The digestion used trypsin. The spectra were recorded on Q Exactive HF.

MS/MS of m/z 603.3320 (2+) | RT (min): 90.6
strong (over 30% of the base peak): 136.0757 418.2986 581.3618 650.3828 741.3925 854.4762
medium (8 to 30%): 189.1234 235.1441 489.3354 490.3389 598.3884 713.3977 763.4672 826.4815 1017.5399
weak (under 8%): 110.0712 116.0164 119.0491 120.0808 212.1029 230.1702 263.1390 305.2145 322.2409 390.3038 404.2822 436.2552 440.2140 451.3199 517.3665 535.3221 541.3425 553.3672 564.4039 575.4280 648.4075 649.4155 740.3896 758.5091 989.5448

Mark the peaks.
189.1234 y2 +VA, 418.2986 b1 +[TMTpro]-L, 581.3618 b2 +Y, 741.3925 b3 +C[Carbamidomethyl], 854.4762 b4 +I, 1017.5399 b5 +Y, 390.3038 a1, 553.3672 a2, 713.3977 a3, 826.4815 a4, 989.5448 a5, 235.1441 int. YV-CO, 263.1390 int. YV, 136.0757 imm. Y, 305.2145 cleaved tag

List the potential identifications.
1. [TMTpro]-LYC[Carbamidomethyl]IYVA | fairly confident, 90%

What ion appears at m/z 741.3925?
The peak at m/z 741.3925 is assigned to b3, which represents the first 3 residues (LYC), charge 1+.

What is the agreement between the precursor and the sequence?
Error +0.6 ppm vs. calculated m/z 603.3316.

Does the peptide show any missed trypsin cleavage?
No missed cleavages.